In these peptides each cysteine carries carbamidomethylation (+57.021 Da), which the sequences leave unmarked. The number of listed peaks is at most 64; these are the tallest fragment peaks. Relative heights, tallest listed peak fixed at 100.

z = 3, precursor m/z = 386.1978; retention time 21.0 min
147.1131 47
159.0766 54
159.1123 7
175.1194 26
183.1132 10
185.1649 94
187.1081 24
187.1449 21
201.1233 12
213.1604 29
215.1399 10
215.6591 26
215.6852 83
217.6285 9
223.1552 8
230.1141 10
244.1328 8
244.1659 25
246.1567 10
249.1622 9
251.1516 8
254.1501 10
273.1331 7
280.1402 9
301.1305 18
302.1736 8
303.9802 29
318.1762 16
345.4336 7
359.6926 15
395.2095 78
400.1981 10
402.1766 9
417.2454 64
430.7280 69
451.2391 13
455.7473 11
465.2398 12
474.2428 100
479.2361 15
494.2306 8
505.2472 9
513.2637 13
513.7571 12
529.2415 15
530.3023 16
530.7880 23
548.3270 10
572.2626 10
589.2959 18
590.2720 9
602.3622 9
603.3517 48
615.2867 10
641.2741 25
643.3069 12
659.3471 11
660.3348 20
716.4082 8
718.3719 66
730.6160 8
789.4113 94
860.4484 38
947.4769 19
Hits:
1. AAHVM[Oxidation]DVVGNK, 90%
Mods: oxidation on M5
Chemical formula: C48H81N15O16S
Calculated mass: 1155.5706 Da
Error: +0.8 ppm
Explained intensity: 11%
Protein: Acyl-CoA dehydrogenase family member 10 (LOC511425, A0AAA9TJ26)
Residues: 1039-1049
Protein's organism: Bos taurus
Precursor neutral mass: 1155.572 Da
Residues whose order the peaks leave open: A1-H3, V4-D6, G9-N10
Peak labels:
147.1131 → y1
244.1328 → y2-NH3
280.1402 → b3
318.1762 → y3
417.2454 → y4
641.2741 → b6

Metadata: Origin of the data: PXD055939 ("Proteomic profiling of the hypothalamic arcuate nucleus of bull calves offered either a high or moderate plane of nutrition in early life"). The sample derives from Bos taurus. Proteins were proteolysed with trypsin. Spectra from Q Exactive HF, fragmentation method HCD.